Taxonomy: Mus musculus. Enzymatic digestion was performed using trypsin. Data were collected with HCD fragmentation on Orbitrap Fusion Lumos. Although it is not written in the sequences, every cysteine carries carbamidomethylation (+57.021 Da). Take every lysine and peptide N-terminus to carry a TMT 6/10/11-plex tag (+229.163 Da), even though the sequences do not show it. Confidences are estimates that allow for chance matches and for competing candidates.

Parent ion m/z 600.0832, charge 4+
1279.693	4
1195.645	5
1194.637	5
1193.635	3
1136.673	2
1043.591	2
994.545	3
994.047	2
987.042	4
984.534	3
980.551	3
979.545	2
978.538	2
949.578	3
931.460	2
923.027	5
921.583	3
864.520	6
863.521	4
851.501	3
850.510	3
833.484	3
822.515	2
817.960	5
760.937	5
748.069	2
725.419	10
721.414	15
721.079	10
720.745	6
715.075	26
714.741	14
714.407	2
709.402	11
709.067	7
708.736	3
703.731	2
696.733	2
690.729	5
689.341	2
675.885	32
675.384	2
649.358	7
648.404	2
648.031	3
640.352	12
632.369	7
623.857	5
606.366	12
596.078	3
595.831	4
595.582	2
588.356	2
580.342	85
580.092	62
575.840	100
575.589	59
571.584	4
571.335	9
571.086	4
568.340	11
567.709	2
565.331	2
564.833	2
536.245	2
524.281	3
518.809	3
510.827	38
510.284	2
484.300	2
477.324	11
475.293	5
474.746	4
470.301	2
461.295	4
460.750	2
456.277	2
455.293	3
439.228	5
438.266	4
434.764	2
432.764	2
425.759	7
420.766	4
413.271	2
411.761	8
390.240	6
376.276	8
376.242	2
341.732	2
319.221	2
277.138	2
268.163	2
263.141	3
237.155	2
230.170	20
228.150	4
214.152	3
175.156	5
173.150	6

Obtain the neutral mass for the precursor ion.
The neutral mass is 2396.304 Da, from (m/z − 1.00728) × 4.

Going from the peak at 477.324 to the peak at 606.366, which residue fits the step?
The residue matching the gap of 129.042 is glutamate (E), residue mass 129.043.

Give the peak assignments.
m/z 376.28: y1
m/z 477.32: y2
m/z 606.37: y3
m/z 510.83: y5(2+)
m/z 568.34: y6(2+)
m/z 632.37: y7(2+)
m/z 675.89: y8(2+)
m/z 725.42: y9(2+)
m/z 760.94: y10(2+)
m/z 817.96: y11(2+)
m/z 923.03: y13(2+)
m/z 277.14: b2(2+)
m/z 439.23: b5(2+)
m/z 474.75: b6(2+)
m/z 524.28: b7(2+)
m/z 689.34: b10(2+)
m/z 588.36: y3-H2O
m/z 623.86: y7-NH3(2+)
m/z 455.29: b2-H3PO4
m/z 536.25: b2-NH3
m/z 228.15: b2-H3PO4(2+)
m/z 390.24: b5-H3PO4(2+)
m/z 850.51: b6-H3PO4
m/z 931.46: b6-NH3
m/z 425.76: b6-H3PO4(2+)
m/z 949.58: b7-H3PO4
m/z 475.29: b7-H3PO4(2+)
m/z 518.81: b8-H3PO4(2+)
m/z 1279.69: b10-H3PO4
m/z 640.35: b10-H3PO4(2+)
m/z 575.59: parent-H3PO4(4+)
m/z 595.58: parent-H2O(4+)
m/z 595.83: parent-NH3(4+)
m/z 230.17: cleaved tag
m/z 575.84: parent-H3PO4(4+) iso1
m/z 596.08: parent-NH3(4+) iso1

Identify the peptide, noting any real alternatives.
S[Phospho]RPLNAVSQDGKETK (0.99)

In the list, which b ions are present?
b2, b5, b6, b7 and b10.